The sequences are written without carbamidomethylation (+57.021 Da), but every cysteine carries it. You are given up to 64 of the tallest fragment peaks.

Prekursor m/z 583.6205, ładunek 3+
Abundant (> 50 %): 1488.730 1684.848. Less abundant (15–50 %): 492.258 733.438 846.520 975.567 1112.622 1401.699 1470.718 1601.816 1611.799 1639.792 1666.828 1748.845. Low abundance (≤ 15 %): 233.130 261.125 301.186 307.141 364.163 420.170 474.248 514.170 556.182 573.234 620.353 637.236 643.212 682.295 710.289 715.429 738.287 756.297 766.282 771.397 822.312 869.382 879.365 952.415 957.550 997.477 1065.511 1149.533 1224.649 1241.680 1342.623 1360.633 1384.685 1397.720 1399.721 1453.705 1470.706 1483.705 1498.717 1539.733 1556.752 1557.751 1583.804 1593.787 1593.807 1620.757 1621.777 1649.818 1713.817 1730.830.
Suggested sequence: M(ox)LSCEHELLKKGCK
Certainty: almost certain
Modifications: oxidation on M1 | Calculated mass: 1747.8419 Da | Precursor mass error: -1.3 ppm | Share of listed intensity explained: 53% | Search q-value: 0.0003 | From protein: Cysteine-rich secretory protein 1 (Crisp1, Q03401)
Interpreted peaks: 1488.730 y12, 1601.816 y13, 1748.845 precursor, 1401.699 y11, 846.520 y7, 1112.622 y9, 492.258 y4, 733.438 y6, 1470.718 y12-H2O, 975.567 y8, 1241.680 y10, 620.353 y5, 364.163 y3, 1583.804 y13-H2O, 233.130 a2, 1384.685 y11-NH3, 710.289 b6-CH4SO, 957.550 y8-H2O, 514.170 SCEH internal, 474.248 y4-H2O, 952.415 b8-CH4SO, 637.236 b5, 1224.649 y10-NH3, 556.182 CEHE internal, 573.234 b5-CH4SO, 261.125 b2, 307.141 y2

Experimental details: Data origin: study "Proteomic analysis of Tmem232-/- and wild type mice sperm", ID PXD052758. The sample was taken from Mus musculus. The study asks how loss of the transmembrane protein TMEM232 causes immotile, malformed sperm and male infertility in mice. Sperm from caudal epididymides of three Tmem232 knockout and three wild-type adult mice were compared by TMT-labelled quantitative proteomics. Recorded for this sample: material: sperm from caudal epididymis; time: 8 weeks old; multiplexed genotypes: Tmem232 knockout and wild type. The protein sample was treated with trypsin for digestion. The experiment used timsTOF Pro as its mass spectrometer. Processing: isotope clusters collapsed and converted to charge 1; other peaks left as measured.